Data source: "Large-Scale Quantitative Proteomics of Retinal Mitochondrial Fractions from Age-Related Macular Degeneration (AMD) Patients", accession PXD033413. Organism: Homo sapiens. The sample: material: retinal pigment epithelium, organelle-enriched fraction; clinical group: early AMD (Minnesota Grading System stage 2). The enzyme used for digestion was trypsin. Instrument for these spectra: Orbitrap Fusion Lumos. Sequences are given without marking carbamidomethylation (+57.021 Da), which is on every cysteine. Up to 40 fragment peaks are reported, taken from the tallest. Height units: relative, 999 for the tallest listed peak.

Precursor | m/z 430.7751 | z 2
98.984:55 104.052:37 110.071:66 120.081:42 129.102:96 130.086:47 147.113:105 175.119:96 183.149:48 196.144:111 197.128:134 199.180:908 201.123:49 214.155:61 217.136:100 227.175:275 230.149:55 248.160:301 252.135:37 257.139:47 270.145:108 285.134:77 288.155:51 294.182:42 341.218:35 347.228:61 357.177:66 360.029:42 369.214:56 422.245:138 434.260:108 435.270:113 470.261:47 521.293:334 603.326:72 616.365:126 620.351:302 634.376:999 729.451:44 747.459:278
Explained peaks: [(147.113, "y1"), (248.160, "y2"), (347.228, "y3"), (434.260, "y4"), (521.293, "y5"), (634.376, "y6"), (747.459, "y7"), (227.175, "b2"), (129.102, "y1-18"), (130.086, "y1-17"), (230.149, "y2-18"), (616.365, "y6-18"), (729.451, "y7-18"), (199.180, "a2"), (201.123, "int LS"), (270.145, "int LSS-18"), (288.155, "int LSS")]
Peptide: LLLSSVTK
Assignment confidence: 99%
Next best: none
Elemental formula: C39H73N9O12; Precursor error: -2.6 ppm; Matched intensity: 68%; Bonds covered: 7 of 7; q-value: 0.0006; Protein: Alpha-catulin (CTNNAL1, Q9UBT7); Location: 147-154; Measured neutral mass: 859.536 Da; Stretches of unproven order: none